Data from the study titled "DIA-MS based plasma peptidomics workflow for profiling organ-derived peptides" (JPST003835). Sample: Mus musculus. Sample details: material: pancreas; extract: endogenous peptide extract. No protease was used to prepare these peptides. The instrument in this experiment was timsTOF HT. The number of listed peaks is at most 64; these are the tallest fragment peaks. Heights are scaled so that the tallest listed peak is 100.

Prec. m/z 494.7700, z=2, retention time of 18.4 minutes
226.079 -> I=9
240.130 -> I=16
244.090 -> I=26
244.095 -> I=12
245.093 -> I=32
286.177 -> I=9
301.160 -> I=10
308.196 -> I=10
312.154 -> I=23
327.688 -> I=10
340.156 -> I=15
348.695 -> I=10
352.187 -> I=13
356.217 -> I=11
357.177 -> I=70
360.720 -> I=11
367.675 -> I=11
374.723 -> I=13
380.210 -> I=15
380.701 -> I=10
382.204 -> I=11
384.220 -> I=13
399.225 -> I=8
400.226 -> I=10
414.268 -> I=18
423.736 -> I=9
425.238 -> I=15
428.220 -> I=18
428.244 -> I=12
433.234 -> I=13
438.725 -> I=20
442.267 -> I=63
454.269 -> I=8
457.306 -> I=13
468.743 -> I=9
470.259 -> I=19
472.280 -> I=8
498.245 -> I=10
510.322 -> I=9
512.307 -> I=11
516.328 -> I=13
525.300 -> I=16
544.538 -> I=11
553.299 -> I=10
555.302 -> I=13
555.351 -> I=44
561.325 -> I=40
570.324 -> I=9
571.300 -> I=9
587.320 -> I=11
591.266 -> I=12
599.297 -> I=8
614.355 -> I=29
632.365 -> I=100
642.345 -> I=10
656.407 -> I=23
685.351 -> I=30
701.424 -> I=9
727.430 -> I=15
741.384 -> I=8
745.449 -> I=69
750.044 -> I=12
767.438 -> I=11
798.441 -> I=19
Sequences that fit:
1) DQLAKELTA (confident)
PTMs: none
Mass error: +1.8 ppm
Matched intensity: 46%
Bond coverage: 6 of 8
From protein: Chromogranin-A (Chga, P26339)
Organism: Mus musculus
Neutral mass: 987.525 Da
Explained peaks:
m/z 226.08: b2-18
m/z 244.10: b2
m/z 286.18: y3-18
m/z 340.16: b3-17
m/z 357.18: b3
m/z 428.22: b4
m/z 428.24: y8-18(2+)
m/z 433.23: y4
m/z 442.27: internal-LAKE
m/z 472.28: internal-KELT
m/z 561.33: y5
m/z 614.36: y6-18
m/z 632.37: y6
m/z 685.35: b6
m/z 727.43: y7-18
m/z 745.45: y7
m/z 798.44: b7